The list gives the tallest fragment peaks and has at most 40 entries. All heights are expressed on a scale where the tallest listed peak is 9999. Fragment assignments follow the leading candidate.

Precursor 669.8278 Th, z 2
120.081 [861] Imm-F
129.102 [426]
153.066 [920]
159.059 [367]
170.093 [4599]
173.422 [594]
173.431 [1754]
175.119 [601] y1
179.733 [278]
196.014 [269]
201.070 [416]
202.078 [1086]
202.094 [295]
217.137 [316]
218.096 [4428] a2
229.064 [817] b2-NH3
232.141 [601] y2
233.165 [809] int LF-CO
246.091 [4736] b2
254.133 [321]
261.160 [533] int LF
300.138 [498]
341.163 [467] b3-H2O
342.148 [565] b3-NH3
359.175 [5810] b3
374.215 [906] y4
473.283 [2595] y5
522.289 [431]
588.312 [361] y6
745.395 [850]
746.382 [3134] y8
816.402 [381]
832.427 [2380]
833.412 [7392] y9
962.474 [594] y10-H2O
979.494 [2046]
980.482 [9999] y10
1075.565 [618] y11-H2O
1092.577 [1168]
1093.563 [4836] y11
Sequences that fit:
* NMLFSGTN[Deamidated]VAAGR (99%)
Mods: deamidation on N8
Elemental formula: C56H91N17O19S
Calculated monoisotopic mass: 1337.6398 Da
Error: +0.9 ppm
Explained intensity: 72%
Bond coverage: 9 of 12
From protein: Calcium-transporting ATPase (atp2a1l, A0A1S3NFL1)
Location: 206-218
Observed mass: 1337.641 Da

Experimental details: The proteins had been digested by trypsin. Spectra were acquired by HCD fragmentation; the instrument was Orbitrap Fusion.